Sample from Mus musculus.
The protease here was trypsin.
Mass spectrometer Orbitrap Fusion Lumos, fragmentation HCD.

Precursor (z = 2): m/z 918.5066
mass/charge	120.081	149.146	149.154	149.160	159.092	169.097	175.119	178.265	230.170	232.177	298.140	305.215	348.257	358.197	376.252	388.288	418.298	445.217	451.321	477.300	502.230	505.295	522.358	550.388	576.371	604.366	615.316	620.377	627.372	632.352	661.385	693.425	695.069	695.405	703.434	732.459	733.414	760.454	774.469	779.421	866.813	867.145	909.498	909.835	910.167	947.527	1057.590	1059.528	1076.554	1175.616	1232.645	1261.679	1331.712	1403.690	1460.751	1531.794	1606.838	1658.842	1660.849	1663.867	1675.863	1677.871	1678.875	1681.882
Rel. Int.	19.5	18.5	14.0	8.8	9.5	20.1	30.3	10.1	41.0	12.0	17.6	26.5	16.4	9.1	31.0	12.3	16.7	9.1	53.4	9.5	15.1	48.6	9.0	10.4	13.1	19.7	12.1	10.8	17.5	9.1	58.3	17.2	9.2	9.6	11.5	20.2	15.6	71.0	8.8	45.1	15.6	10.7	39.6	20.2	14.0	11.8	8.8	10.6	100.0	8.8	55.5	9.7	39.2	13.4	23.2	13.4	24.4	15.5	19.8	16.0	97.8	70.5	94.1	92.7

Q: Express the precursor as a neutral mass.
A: Mass (neutral) 1834.999 Da, computed as (m/z − 1.00728) × 2.

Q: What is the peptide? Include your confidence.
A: (tmtpro)-AEVGVPAEFGIWTR
Confidence in the match: near certain

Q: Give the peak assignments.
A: {"imm(F)": 120.081, "imm(W)": 159.092, "int. PA": 169.097, "y1": 175.119, "int. PAE": 298.140, "cleaved tag": 305.215, "a1": 348.257, "b1": 376.252, "y3-NH3": 445.217, "a2": 477.300, "int. PAEFG": 502.230, "b2": 505.295, "a3": 576.371, "b3": 604.366, "int. PAEFGI": 615.316, "y5": 632.352, "b4": 661.385, "a5": 732.459, "b5": 760.454, "y6": 779.421, "precursor-H2O 2+": 909.498, "b8": 1057.590, "y9-NH3": 1059.528, "y9": 1076.554, "y10": 1175.616, "y11": 1232.645, "b10": 1261.679, "y12": 1331.712, "y13": 1460.751}